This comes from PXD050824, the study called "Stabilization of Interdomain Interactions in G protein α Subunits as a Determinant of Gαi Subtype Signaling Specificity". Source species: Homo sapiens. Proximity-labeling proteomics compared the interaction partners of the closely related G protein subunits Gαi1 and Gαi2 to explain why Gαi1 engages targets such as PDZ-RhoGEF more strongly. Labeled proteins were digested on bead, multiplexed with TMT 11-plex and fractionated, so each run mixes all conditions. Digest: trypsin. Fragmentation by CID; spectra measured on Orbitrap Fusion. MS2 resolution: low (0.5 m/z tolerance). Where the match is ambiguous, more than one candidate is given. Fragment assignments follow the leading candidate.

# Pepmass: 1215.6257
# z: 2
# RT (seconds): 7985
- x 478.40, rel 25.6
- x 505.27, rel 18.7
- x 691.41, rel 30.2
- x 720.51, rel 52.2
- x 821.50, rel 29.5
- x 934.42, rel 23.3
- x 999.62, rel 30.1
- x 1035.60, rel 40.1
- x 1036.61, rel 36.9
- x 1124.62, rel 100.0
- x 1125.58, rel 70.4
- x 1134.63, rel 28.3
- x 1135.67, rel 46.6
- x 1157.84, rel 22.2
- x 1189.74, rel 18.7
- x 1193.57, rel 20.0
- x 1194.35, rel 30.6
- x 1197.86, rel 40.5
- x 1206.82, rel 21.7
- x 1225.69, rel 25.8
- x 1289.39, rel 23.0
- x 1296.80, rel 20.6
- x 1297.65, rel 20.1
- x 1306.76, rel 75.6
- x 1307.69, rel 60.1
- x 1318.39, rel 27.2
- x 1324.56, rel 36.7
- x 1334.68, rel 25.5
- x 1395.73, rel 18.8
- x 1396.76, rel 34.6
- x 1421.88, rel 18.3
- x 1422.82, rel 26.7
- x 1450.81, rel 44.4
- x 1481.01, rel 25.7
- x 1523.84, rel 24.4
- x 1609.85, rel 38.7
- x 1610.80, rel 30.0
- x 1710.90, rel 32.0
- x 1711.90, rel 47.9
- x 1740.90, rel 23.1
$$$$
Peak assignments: y2 +EK(tmt) = 505.27 | y3 +W = 691.41 | y5 +NE = 934.42 | y6 +T = 1035.60 | y7 +V = 1134.63 | y9 +TA = 1306.76 | y10 +D = 1421.88 | y12 +ST = 1609.85 | y13 +T = 1710.90 | b2 +(tmt)-TF = 478.40 | b4 +LE = 720.51 | b5 +T = 821.50 | b8 +STD = 1124.62 | b9 +T = 1225.69 | b10 +A = 1296.80 | b11 +V = 1395.73 | precursor-H2O^2 = 1206.82 | b8 isotope = 1125.58 | b10 isotope = 1297.65 | y9 isotope = 1307.69
Candidates, best first:
1) (tmt)-TFLETSTDTAVTNEWEK(tmt) (prob. 0.99)
Modifications: a TMT 6/10/11-plex tag on the N-terminus and a TMT 6/10/11-plex tag on K17
Molecular formula: C102[13C]8H170N22[15N]2O37
Matched intensity: 55%
Backbone bonds with an ion: 11 of 16
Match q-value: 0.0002
Organism: Homo sapiens
Neutral mass: 2429.237 Da